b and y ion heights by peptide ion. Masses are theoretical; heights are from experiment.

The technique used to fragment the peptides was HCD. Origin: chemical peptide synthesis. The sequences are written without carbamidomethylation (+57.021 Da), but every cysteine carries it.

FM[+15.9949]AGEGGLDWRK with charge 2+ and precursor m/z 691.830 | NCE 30
Mz:147.113 intensity:47 ann:y1
Mz:295.111 intensity:492 ann:b2
Mz:303.214 intensity:53 ann:y2
Mz:366.148 intensity:159 ann:b3
Mz:416.227 intensity:14 ann:y7++
Mz:423.170 intensity:46 ann:b4
Mz:489.293 intensity:601 ann:y3
Mz:509.259 intensity:60 ann:y9++
Mz:544.778 intensity:256 ann:y10++
Mz:552.212 intensity:48 ann:b5
Mz:604.320 intensity:116 ann:y4
Mz:618.296 intensity:236 ann:y11++
Mz:717.404 intensity:47 ann:y5
Mz:774.426 intensity:109 ann:y6
Mz:831.447 intensity:478 ann:y7
Mz:894.366 intensity:38 ann:b9
Mz:960.490 intensity:211 ann:y8
Mz:1017.511 intensity:467 ann:y9
Mz:1088.548 intensity:1000 ann:y10
Mz:1235.584 intensity:12 ann:y11
Mz:1236.547 intensity:11 ann:b11

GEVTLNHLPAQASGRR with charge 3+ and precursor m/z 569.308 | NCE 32
Mz:175.119 intensity:211 ann:y1
Mz:187.071 intensity:466 ann:b2
Mz:286.140 intensity:133 ann:b3
Mz:337.688 intensity:25 ann:y6++
Mz:387.187 intensity:171 ann:b4
Mz:421.733 intensity:239 ann:y8++
Mz:478.275 intensity:230 ann:y9++
Mz:500.271 intensity:49 ann:b5
Mz:546.805 intensity:376 ann:y10++
Mz:603.826 intensity:753 ann:y11++
Mz:660.368 intensity:601 ann:y12++
Mz:710.892 intensity:1000 ann:y13++
Mz:760.426 intensity:444 ann:y14++
Mz:842.459 intensity:122 ann:y8

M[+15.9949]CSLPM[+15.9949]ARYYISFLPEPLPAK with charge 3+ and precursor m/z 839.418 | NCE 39
Mz:147.113 intensity:221 ann:y1
Mz:218.150 intensity:194 ann:y2
Mz:308.073 intensity:329 ann:b2
Mz:315.203 intensity:1000 ann:y3
Mz:376.221 intensity:18 ann:y7++
Mz:395.105 intensity:153 ann:b3
Mz:428.287 intensity:42 ann:y4
Mz:506.297 intensity:7 ann:y9++
Mz:508.189 intensity:9 ann:b4
Mz:525.340 intensity:254 ann:y5
Mz:571.743 intensity:24 ann:b9++
Mz:653.275 intensity:8 ann:b10++
Mz:654.382 intensity:17 ann:y6
Mz:751.435 intensity:140 ann:y7
Mz:753.333 intensity:6 ann:b12++
Mz:864.519 intensity:19 ann:y8
Mz:1011.587 intensity:10 ann:y9
Mz:1098.619 intensity:18 ann:y10
Mz:1142.479 intensity:8 ann:b9

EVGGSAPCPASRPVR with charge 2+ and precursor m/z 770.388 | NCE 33
Mz:175.119 intensity:683 ann:y1
Mz:229.118 intensity:81 ann:b2
Mz:371.240 intensity:433 ann:y3
Mz:391.735 intensity:77 ann:y7++
Mz:501.230 intensity:136 ann:b6
Mz:520.277 intensity:652 ann:y9++
Mz:555.795 intensity:279 ann:y10++
Mz:599.311 intensity:141 ann:y11++
Mz:627.822 intensity:140 ann:y12++
Mz:656.333 intensity:426 ann:y13++
Mz:705.867 intensity:1000 ann:y14++
Mz:782.463 intensity:111 ann:y7
Mz:1039.547 intensity:394 ann:y9
Mz:1169.537 intensity:201 ann:b12
Mz:1311.659 intensity:179 ann:y13
Mz:1365.658 intensity:285 ann:b14

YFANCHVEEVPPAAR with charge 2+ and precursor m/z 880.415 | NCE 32
Mz:175.119 intensity:118 ann:y1
Mz:311.139 intensity:126 ann:b2
Mz:382.176 intensity:86 ann:b3
Mz:414.246 intensity:109 ann:y4
Mz:496.219 intensity:55 ann:b4
Mz:511.213 intensity:52 ann:b8++
Mz:511.299 intensity:1000 ann:y5
Mz:552.793 intensity:106 ann:y10++
Mz:610.367 intensity:204 ann:y6
Mz:632.809 intensity:82 ann:y11++
Mz:656.250 intensity:44 ann:b5
Mz:689.830 intensity:123 ann:y12++
Mz:725.349 intensity:108 ann:y13++
Mz:739.410 intensity:153 ann:y7
Mz:793.309 intensity:131 ann:b6
Mz:798.883 intensity:81 ann:y14++
Mz:868.452 intensity:637 ann:y8
Mz:892.377 intensity:111 ann:b7
Mz:967.521 intensity:455 ann:y9
Mz:1021.420 intensity:104 ann:b8
Mz:1104.580 intensity:295 ann:y10
Mz:1150.462 intensity:163 ann:b9
Mz:1249.531 intensity:170 ann:b10
Mz:1264.610 intensity:116 ann:y11
Mz:1378.653 intensity:50 ann:y12
Mz:1449.690 intensity:108 ann:y13

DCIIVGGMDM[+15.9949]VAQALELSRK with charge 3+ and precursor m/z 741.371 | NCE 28
Mz:147.113 intensity:100 ann:y1
Mz:276.065 intensity:592 ann:b2
Mz:389.149 intensity:577 ann:b3
Mz:390.246 intensity:16 ann:y3
Mz:502.233 intensity:250 ann:b4
Mz:503.330 intensity:21 ann:y4
Mz:601.301 intensity:71 ann:b5
Mz:632.373 intensity:72 ann:y5
Mz:745.457 intensity:16 ann:y6
Mz:782.895 intensity:151 ann:y14++
Mz:811.405 intensity:1000 ann:y15++
Mz:816.494 intensity:70 ann:y7
Mz:860.940 intensity:890 ann:y16++
Mz:917.482 intensity:729 ann:y17++
Mz:944.552 intensity:53 ann:y8
Mz:974.024 intensity:223 ann:y18++
Mz:1015.589 intensity:140 ann:y9
Mz:1114.658 intensity:58 ann:y10

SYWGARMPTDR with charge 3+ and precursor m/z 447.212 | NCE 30
Mz:175.119 intensity:152 ann:y1
Mz:251.103 intensity:31 ann:b2
Mz:388.198 intensity:9 ann:y6++
Mz:423.716 intensity:22 ann:y7++
Mz:437.182 intensity:5 ann:b3
Mz:452.227 intensity:379 ann:y8++
Mz:488.246 intensity:45 ann:y4
Mz:545.267 intensity:1000 ann:y9++
Mz:619.287 intensity:33 ann:y5
Mz:626.798 intensity:37 ann:y10++

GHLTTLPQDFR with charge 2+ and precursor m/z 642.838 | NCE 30
Mz:175.119 intensity:156 ann:y1
Mz:195.088 intensity:1000 ann:b2
Mz:308.172 intensity:459 ann:b3
Mz:322.187 intensity:414 ann:y2
Mz:409.219 intensity:101 ann:b4
Mz:437.214 intensity:16 ann:y3
Mz:510.267 intensity:46 ann:b5
Mz:614.328 intensity:31 ann:y10++
Mz:623.351 intensity:105 ann:b6
Mz:662.326 intensity:384 ann:y5
Mz:775.410 intensity:107 ann:y6
Mz:876.457 intensity:178 ann:y7
Mz:963.489 intensity:40 ann:b9
Mz:977.505 intensity:393 ann:y8
Mz:1090.589 intensity:267 ann:y9

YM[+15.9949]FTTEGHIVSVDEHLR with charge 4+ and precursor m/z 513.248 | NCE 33
Mz:175.119 intensity:389 ann:y1
Mz:213.135 intensity:301 ann:y3++
Mz:277.656 intensity:311 ann:y4++
Mz:288.203 intensity:442 ann:y2
Mz:311.106 intensity:590 ann:b2
Mz:335.169 intensity:153 ann:y5++
Mz:384.704 intensity:146 ann:y6++
Mz:402.219 intensity:92 ann:y10+++
Mz:421.226 intensity:180 ann:y11+++
Mz:425.262 intensity:379 ann:y3
Mz:428.220 intensity:336 ann:y7++
Mz:458.174 intensity:55 ann:b3
Mz:464.241 intensity:77 ann:y12+++
Mz:477.754 intensity:271 ann:y8++
Mz:492.200 intensity:72 ann:b8++
Mz:497.923 intensity:172 ann:y13+++
Mz:531.606 intensity:179 ann:y14+++
Mz:534.296 intensity:125 ann:y9++
Mz:548.742 intensity:55 ann:b9++
Mz:554.305 intensity:464 ann:y4
Mz:580.629 intensity:143 ann:y15+++
Mz:598.276 intensity:22 ann:b10++
Mz:602.825 intensity:194 ann:y10++
Mz:631.336 intensity:352 ann:y11++
Mz:669.331 intensity:635 ann:y5
Mz:695.857 intensity:205 ann:y12++
Mz:746.381 intensity:753 ann:y13++
Mz:768.400 intensity:229 ann:y6
Mz:796.905 intensity:593 ann:y14++
Mz:855.432 intensity:1000 ann:y7
Mz:870.439 intensity:87 ann:y15++
Mz:954.500 intensity:789 ann:y8
Mz:1067.584 intensity:265 ann:y9

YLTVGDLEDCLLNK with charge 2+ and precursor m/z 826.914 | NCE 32
Mz:147.113 intensity:222 ann:y1
Mz:261.156 intensity:382 ann:y2
Mz:277.155 intensity:882 ann:b2
Mz:374.240 intensity:201 ann:y3
Mz:378.202 intensity:465 ann:b3
Mz:487.324 intensity:128 ann:y4
Mz:647.354 intensity:232 ann:y5
Mz:649.319 intensity:41 ann:b6
Mz:762.381 intensity:238 ann:y6
Mz:891.424 intensity:251 ann:y7
Mz:1004.508 intensity:231 ann:y8
Mz:1119.535 intensity:158 ann:y9
Mz:1176.557 intensity:1000 ann:y10
Mz:1275.625 intensity:280 ann:y11
Mz:1376.673 intensity:354 ann:y12

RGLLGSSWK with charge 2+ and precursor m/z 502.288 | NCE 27
Mz:147.113 intensity:770 ann:y1
Mz:327.214 intensity:26 ann:b3
Mz:333.192 intensity:311 ann:y2
Mz:336.195 intensity:20 ann:b7++
Mz:420.224 intensity:121 ann:y3
Mz:429.235 intensity:20 ann:b8++
Mz:440.298 intensity:96 ann:b4
Mz:497.319 intensity:80 ann:b5
Mz:507.256 intensity:41 ann:y4
Mz:564.278 intensity:94 ann:y5
Mz:584.352 intensity:207 ann:b6
Mz:671.383 intensity:1000 ann:b7
Mz:677.362 intensity:41 ann:y6
Mz:790.446 intensity:17 ann:y7
Mz:847.467 intensity:63 ann:y8
Mz:857.463 intensity:984 ann:b8

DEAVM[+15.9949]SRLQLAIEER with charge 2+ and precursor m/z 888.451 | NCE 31
Mz:175.119 intensity:845 ann:y1
Mz:245.077 intensity:183 ann:b2
Mz:304.162 intensity:911 ann:y2
Mz:316.114 intensity:318 ann:b3
Mz:415.182 intensity:156 ann:b4
Mz:433.204 intensity:89 ann:y3
Mz:546.288 intensity:112 ann:y4
Mz:564.330 intensity:170 ann:y9++
Mz:607.846 intensity:169 ann:y10++
Mz:617.325 intensity:105 ann:y5
Mz:730.409 intensity:68 ann:y6
Mz:766.417 intensity:504 ann:y13++
Mz:830.938 intensity:1000 ann:y14++
Mz:858.468 intensity:183 ann:y7
Mz:971.552 intensity:196 ann:y8
Mz:1159.578 intensity:96 ann:b10
Mz:1230.615 intensity:75 ann:b11
Mz:1472.741 intensity:236 ann:b13
Mz:1601.784 intensity:147 ann:b14

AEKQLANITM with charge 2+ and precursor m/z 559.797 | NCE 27
Mz:150.058 intensity:479 ann:y1
Mz:201.087 intensity:121 ann:b2
Mz:251.106 intensity:1000 ann:y2
Mz:329.182 intensity:82 ann:b3
Mz:364.190 intensity:57 ann:y3
Mz:378.206 intensity:158 ann:b7++
Mz:434.748 intensity:122 ann:b8++
Mz:457.241 intensity:103 ann:b4
Mz:478.233 intensity:27 ann:y4
Mz:485.272 intensity:351 ann:b9++
Mz:549.270 intensity:38 ann:y5
Mz:570.325 intensity:177 ann:b5
Mz:641.362 intensity:177 ann:b6
Mz:755.405 intensity:535 ann:b7
Mz:868.489 intensity:467 ann:b8
Mz:918.508 intensity:117 ann:y8
Mz:969.536 intensity:118 ann:b9

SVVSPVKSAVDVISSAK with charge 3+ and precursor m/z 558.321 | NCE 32
Mz:147.113 intensity:397 ann:y1
Mz:187.108 intensity:1000 ann:b2
Mz:218.150 intensity:197 ann:y2
Mz:286.176 intensity:159 ann:b3
Mz:305.182 intensity:62 ann:y3
Mz:392.214 intensity:291 ann:y4
Mz:505.298 intensity:239 ann:y5
Mz:552.817 intensity:283 ann:y11++
Mz:604.366 intensity:186 ann:y6
Mz:650.877 intensity:950 ann:y13++
Mz:694.393 intensity:878 ann:y14++
Mz:743.927 intensity:766 ann:y15++
Mz:818.462 intensity:180 ann:y8
Mz:855.493 intensity:106 ann:b9
Mz:889.499 intensity:147 ann:y9
Mz:976.531 intensity:599 ann:y10
Mz:1069.589 intensity:40 ann:b11
Mz:1104.626 intensity:234 ann:y11
Mz:1203.694 intensity:42 ann:y12